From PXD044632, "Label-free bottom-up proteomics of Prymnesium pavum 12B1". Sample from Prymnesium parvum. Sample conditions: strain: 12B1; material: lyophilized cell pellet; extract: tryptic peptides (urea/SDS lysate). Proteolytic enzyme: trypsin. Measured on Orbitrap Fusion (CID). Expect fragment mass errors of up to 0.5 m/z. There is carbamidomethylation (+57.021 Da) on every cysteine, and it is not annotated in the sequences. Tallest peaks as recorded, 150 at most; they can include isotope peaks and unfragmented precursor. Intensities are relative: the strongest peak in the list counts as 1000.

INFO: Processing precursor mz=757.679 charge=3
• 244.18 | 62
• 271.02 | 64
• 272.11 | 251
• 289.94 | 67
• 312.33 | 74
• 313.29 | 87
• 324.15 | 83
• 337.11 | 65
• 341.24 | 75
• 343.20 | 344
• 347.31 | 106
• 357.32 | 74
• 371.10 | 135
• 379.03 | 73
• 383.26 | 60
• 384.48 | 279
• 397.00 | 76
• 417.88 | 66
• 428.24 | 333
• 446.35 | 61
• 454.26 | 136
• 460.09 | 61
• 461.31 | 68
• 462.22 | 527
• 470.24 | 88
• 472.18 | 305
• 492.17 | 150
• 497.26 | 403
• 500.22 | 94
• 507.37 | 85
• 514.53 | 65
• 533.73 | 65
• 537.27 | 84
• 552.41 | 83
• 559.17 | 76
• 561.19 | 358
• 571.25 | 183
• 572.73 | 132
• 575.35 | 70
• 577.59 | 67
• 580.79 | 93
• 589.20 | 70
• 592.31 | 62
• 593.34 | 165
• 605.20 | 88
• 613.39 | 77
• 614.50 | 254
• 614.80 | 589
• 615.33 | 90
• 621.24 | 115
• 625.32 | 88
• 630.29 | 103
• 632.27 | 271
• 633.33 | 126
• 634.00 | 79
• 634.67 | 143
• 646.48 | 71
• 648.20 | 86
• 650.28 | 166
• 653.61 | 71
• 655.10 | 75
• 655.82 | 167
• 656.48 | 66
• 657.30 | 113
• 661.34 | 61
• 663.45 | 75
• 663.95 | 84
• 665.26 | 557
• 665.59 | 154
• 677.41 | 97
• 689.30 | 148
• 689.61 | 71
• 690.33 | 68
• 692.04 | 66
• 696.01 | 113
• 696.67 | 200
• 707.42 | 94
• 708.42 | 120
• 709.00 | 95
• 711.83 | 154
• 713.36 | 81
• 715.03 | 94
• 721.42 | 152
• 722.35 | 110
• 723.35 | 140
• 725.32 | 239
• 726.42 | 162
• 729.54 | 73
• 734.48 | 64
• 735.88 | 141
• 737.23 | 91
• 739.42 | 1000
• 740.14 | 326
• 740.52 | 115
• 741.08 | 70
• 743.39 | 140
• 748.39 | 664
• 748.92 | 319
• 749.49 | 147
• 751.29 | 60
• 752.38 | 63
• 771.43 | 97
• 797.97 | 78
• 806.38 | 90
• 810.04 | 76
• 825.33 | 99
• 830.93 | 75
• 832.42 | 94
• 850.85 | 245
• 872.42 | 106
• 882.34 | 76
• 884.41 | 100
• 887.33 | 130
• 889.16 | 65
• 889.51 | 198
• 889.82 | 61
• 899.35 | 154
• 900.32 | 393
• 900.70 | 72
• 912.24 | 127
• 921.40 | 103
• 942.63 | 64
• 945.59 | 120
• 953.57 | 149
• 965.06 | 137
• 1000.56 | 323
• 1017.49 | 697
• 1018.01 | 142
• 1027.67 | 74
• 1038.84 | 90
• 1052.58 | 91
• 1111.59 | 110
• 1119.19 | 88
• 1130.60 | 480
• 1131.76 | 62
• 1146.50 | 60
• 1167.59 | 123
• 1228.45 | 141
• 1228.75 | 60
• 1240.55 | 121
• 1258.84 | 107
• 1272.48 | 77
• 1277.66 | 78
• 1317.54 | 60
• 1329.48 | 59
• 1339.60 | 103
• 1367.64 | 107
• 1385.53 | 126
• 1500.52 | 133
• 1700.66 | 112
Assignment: LGATQGESPADGEASEEAVEAPR
Match probability: 90%
Close rivals: nothing close
PTMs: none | Formula: C92H147N27O40 | Theoretical neutral mass: 2270.0299 Da | Share of listed intensity explained: 16% | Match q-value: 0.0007 | Taxon: Prymnesium parvum | Observed mass: 2270.015 Da
Peak labels: 900.32 y8 or b19++; 343.20 y3; 1000.56 b21++; 472.18 y4; 272.11 y2; 850.85 b18++; 571.25 y5; 965.06 y19++ or b20++; 454.26 b5-NH3 or y4-H2O; 1500.52 b16; 657.30 b7; 1700.66 b18; 872.42 y17++; 884.41 a10; 677.41 b15-H2O++; 771.43 y7; 500.22 a6; 806.38 b17-H2O++; 625.32 y6-NH3; 882.34 y8-H2O; 533.73 b12-H2O++